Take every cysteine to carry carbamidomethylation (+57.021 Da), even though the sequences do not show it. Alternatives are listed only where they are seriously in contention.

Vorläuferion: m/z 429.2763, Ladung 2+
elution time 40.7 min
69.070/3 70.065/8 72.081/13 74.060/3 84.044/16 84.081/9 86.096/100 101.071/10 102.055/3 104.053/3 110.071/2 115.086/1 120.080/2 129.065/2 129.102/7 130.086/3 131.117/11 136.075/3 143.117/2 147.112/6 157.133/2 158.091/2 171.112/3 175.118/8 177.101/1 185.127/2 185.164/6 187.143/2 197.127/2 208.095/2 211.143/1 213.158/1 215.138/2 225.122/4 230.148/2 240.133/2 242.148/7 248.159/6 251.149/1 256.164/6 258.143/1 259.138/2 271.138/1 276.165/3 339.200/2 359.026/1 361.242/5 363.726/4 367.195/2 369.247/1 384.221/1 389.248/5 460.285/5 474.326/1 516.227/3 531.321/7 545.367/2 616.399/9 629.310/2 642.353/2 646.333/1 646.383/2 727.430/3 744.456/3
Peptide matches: {"IQAAILTK": "99%"}
PTMs: none
Monoisotopic mass: 856.5382 Da
Precursor error: -0.2 ppm
Explained intensity: 65%
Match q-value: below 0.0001
Source protein: Keratin, type I cytoskeletal 13-like (LOC115576003, A0A671WE89)
Residues: 162-169
Taxon: Sparus aurata
Measured neutral mass: 856.538 Da
Residues the ladder does not order: none
Ions assigned: [(74.060, "Imm-T"), (84.044, "Imm-Q-NH3"), (84.081, "Imm-K-NH3"), (86.096, "Imm-L/I"), (101.071, "Imm-Q"), (129.102, "y(1)-H2O"), (130.086, "y(1)-NH3"), (147.112, "y(1)"), (157.133, "internal AI-CO"), (185.127, "internal AI"), (187.143, "internal LT-CO"), (197.127, "internal LT-H2O"), (215.138, "internal LT"), (225.122, "b(2)-NH3"), (230.148, "y(2)-H2O"), (242.148, "b(2)"), (248.159, "y(2)"), (256.164, "internal AAI"), (271.138, "internal QAA"), (361.242, "y(3)"), (363.726, "y(7)-H2O^2"), (367.195, "b(4)-NH3"), (369.247, "internal AAIL"), (384.221, "b(4)"), (474.326, "y(4)"), (545.367, "y(5)"), (616.399, "y(6)"), (727.430, "y(7)-NH3"), (744.456, "y(7)")]

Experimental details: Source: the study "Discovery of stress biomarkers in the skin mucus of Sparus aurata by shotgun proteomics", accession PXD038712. The sample material stems from Sparus aurata. Sample details: material: skin mucus; treatment: hypoxia. Digested with trypsin. These spectra were measured on Q Exactive.